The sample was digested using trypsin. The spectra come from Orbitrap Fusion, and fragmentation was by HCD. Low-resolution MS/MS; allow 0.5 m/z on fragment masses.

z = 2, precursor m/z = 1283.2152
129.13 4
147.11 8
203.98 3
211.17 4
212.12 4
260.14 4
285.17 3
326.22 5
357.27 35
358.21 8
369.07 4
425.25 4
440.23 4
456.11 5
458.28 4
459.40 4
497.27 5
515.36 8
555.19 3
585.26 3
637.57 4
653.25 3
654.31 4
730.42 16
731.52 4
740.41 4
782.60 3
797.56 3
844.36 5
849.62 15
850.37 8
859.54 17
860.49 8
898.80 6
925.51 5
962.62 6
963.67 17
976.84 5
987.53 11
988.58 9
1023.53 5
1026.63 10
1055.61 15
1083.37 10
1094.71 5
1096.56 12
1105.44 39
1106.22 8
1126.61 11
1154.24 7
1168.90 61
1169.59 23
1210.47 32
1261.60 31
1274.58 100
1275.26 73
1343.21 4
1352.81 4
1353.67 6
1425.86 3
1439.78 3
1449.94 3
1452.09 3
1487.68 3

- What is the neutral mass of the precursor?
  Subtract 1.00728 from the m/z and multiply the result by 2: 2564.416 Da.

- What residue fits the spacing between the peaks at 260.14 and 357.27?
  The spacing of 97.13 matches proline (P), whose residue mass is 97.05.

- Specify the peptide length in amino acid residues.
  Length: 24 residues.

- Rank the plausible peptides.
  KTPEVVQSTRPIIEGSISQGTPIK (0.99)

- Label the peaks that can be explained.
  129.13 y1-H2O
147.11 y1
260.14 y2
357.27 y3
358.21 y3 iso1
440.23 y4-H2O
456.11 b4
458.28 y4
497.27 y5-H2O
515.36 y5
555.19 b5
654.31 b6
730.42 y7
731.52 y7 iso1
987.53 y10
1055.61 y20++
1096.56 b21-NH3++ or b21-H2O++
1105.44 b21++
1126.61 b10
1168.90 y22++
1210.47 b23++ or y23-H2O++
1274.58 prec-H2O++
1439.78 y14
1449.94 b13